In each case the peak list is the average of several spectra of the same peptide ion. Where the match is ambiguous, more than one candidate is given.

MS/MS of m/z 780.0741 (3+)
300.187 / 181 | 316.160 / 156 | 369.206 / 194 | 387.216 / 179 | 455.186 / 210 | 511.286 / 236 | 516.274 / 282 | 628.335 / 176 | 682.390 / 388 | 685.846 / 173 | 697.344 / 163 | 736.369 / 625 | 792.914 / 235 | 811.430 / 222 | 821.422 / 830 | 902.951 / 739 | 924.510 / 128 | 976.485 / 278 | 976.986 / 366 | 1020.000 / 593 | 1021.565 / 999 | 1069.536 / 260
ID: SIVSFYGITDSFPLEGHLVTR [0.99]
Mods: none | Bonds covered: 13 of 20
Fragment ions: 300.19 [b_3+]; 369.21 [b_4-H2O+]; 387.22 [b_4+]; 455.19 [internal SFYG]; 511.29 [y_9++]; 516.27 [b_5-H2O+]; 628.34 [y_11++]; 682.39 [y_6+]; 685.85 [y_12++]; 697.34 [b_6+]; 736.37 [y_13++]; 792.91 [y_14++]; 811.43 [y_7+]; 821.42 [y_15++]; 902.95 [y_16++]; 924.51 [y_8+]; 976.49 [y_17++]; 976.99 [y_17++ isotope]; 1020.00 [y_18++]; 1021.57 [y_9+]; 1069.54 [y_19++]

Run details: The sample was sourced from Zea mays. MS2 fragmentation method: CID.